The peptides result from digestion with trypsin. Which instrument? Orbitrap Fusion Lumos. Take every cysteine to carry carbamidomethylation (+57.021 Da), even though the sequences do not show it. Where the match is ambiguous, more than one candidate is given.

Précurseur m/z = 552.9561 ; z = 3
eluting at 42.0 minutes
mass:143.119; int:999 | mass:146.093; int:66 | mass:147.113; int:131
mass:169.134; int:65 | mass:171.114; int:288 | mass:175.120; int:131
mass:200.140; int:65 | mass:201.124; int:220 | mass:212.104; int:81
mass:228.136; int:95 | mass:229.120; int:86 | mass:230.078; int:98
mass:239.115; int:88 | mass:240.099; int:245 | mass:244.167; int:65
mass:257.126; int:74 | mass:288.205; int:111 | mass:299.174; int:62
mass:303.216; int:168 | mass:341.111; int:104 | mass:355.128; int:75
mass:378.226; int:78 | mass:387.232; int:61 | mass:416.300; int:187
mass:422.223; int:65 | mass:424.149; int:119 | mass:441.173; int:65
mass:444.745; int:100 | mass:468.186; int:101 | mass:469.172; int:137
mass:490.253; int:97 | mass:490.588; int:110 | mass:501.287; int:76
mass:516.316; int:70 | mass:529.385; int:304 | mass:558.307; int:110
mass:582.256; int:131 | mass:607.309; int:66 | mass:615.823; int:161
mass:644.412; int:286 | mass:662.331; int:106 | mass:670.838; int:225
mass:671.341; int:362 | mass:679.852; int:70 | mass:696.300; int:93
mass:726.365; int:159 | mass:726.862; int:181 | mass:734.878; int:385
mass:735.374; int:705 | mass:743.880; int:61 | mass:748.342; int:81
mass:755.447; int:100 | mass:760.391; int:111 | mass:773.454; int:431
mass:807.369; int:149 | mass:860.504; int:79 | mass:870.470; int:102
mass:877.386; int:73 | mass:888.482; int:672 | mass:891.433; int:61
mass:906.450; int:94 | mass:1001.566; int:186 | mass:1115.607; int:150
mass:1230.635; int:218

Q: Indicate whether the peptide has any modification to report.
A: Nope.

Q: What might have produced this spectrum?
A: AVQQDNLDEDLIRK (0.99)

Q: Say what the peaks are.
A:
m/z 143.119: a2
m/z 147.113: y1
m/z 171.114: b2
m/z 200.140: y3-NH3^2
m/z 201.124: int LD-CO
m/z 228.136: int VQ
m/z 229.120: int LD
m/z 230.078: int DN
m/z 257.126: int QQ
m/z 299.174: b3
m/z 303.216: y2
m/z 378.226: y6-H2O^2
m/z 387.232: y6^2
m/z 416.300: y3
m/z 444.745: y7^2
m/z 501.287: y8^2
m/z 529.385: y4
m/z 558.307: y9^2
m/z 607.309: y10-NH3^2
m/z 615.823: y10^2
m/z 644.412: y5
m/z 671.341: y11-NH3^2
m/z 679.852: y11^2
m/z 734.878: y12-H2O^2
m/z 735.374: y12-NH3^2
m/z 743.880: y12^2
m/z 755.447: y6-H2O
m/z 773.454: y6
m/z 870.470: y7-H2O
m/z 888.482: y7
m/z 1001.566: y8
m/z 1115.607: y9
m/z 1230.635: y10

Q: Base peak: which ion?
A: That peak, m/z 143.119, is a2: the first 2 residues (AV), charge 1+, minus CO.

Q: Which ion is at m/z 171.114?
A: m/z 171.114 is assigned as b2, that is, the first 2 residues (AV), charge 1+.

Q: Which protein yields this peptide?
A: Ubiquitin-like modifier-activating enzyme 1 (UBA1, A0A6J2E4P4), residues 372 to 385.